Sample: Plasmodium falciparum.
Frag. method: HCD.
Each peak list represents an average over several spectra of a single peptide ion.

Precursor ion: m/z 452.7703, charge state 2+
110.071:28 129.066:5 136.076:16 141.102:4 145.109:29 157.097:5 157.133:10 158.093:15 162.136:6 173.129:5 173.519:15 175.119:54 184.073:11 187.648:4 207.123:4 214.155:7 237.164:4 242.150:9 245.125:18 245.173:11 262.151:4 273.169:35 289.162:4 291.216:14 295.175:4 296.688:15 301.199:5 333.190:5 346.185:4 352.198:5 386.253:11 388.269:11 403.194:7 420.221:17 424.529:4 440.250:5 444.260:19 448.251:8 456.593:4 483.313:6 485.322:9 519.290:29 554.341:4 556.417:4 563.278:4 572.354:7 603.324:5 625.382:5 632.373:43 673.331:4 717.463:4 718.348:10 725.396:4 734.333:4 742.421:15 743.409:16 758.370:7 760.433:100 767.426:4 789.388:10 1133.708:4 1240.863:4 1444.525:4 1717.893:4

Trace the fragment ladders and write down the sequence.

For the precursor at m/z 452.7703 in charge state 2+, the neutral mass is 903.526 Da.

y series (read from the C-terminus; start 19.018, water plus a proton):
y1 175.119: +156.101 = R
y2 262.151: +87.032 = S
y3 333.190: +71.039 = A
y4 420.221: +87.031 = S
y5 519.290: +99.069 = V
y6 632.373: +113.083 = L/I
The last y ion falls 272.16 short of MH+, which corresponds to Q with the terminal +144.10

b ladder, read from the N-terminal end, beginning with a proton (1.007):
b1 273.169: +272.162 = Q with the terminal +144.10
b2 386.253: +113.084 = L/I
b3 485.322: +99.069 = V
b4 572.354: +87.032 = S
From the last b ion up to MH+ less water: 314.17 = a gap that this step does not resolve

Result: [+144.1021]-QIVSASR, 903.526 Da (calculated). The ladders do not distinguish L from I.

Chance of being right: 0.99
Annotation:
175.119 → y1
632.373 → y6
273.169 → b1
519.290 → y5
145.109 → cleaved tag
444.260 → prec-NH3^2
245.125 → y2-NH3
420.221 → y4
158.093 → y1-NH3
386.253 → b2
245.173 → a1
485.322 → b3
572.354 → b4
403.194 → y4-NH3
333.190 → y3
625.382 → b5-H2O
262.151 → y2
554.341 → b4-H2O